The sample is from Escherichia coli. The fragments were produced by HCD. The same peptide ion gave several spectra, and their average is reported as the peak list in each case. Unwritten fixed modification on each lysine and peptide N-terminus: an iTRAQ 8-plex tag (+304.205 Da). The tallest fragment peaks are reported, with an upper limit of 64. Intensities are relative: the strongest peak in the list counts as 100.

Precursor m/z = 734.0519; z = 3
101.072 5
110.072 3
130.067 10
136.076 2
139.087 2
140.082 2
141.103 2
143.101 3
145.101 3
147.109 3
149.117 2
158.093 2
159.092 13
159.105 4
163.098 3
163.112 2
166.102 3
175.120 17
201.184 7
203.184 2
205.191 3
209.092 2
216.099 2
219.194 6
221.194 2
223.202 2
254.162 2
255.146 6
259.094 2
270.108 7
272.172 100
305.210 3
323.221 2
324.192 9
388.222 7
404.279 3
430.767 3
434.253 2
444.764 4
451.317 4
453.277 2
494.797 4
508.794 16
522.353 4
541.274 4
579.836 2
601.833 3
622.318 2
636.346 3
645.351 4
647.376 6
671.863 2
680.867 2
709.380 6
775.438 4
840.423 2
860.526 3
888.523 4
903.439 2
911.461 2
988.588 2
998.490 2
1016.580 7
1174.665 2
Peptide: RADQIQWSAGIEPGDPR
Estimated confidence: 0.99
Modified residues: only the fixed ones
Elemental formula: C88[13C]7H150N29[15N]O30
Monoisotopic mass: 2199.1339 Da
Intensity explained: 71%
Protein match: Isocitrate lyase (aceA, P0A9G6)
Organism: Escherichia coli
Residues whose order the peaks leave open: R1-D3, I11-E12, P13-D15
Interpreted peaks:
272.172  y2
175.120  y1
508.794  b6^2+
159.092  W immonium
324.192  b3^2+
1016.580  b6
270.108  int. PGD
388.222  b4^2+
647.376  b3
709.380  b10^2+
255.146  y2-17
101.072  Q immonium
775.438  b4
645.351  b8^2+
888.523  b5
444.764  b5^2+
541.274  y5
860.526  a5
305.210  intact tag
636.346  b8-18^2+
601.833  b7^2+
254.162  y2-18
158.093  y1-17
671.863  b9-18^2+
988.588  a6
998.490  y10
840.423  y8
911.461  y9
680.867  b9^2+
216.099  int. SAG